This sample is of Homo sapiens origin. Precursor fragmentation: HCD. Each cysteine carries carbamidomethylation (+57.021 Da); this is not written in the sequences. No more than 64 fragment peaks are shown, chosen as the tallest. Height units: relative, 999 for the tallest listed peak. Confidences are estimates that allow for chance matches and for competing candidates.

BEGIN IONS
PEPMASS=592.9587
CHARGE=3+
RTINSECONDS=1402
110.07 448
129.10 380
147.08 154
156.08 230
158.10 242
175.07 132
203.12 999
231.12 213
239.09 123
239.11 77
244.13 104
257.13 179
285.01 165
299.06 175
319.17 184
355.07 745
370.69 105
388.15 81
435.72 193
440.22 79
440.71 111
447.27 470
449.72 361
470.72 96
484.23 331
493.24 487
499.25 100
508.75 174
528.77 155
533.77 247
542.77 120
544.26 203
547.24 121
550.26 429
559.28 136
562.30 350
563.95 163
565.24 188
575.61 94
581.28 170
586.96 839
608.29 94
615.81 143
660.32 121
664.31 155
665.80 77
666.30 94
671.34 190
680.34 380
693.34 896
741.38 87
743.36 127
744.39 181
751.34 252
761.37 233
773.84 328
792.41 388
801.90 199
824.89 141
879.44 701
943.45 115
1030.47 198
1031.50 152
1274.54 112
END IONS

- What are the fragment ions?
  - 447.27: y4
- 562.30: y5
- 693.34: y6
- 792.41: y7
- 879.44: y8
- 440.22: y8++
- 508.75: y9++
- 559.28: y10++
- 615.81: y11++
- 680.34: y12++
- 744.39: y13++
- 801.90: y14++
- 563.95: y15+++
- 175.07: b2
- 547.24: b5
- 660.32: b6
- 761.37: b7
- 449.72: b8++
- 493.24: b9++
- 542.77: b10++
- 608.29: b11++
- 665.80: b12++
- 129.10: y1-H2O
- 671.34: y12-H2O++
- 743.36: b7-H2O
- 440.71: b8-H2O++
- 484.23: b9-H2O++
- 533.77: b10-H2O++
- 147.08: a2
- 586.96: p-H2O+++
- 203.12: int(VM-CO)
- 231.12: int(VM)
- 239.11: int(TH)
- 244.13: int(DK)
- 110.07: imm(H)
- 666.30: b12++ M+1

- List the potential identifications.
  SSDKEITHSVMDSGRK (confidence 0.99)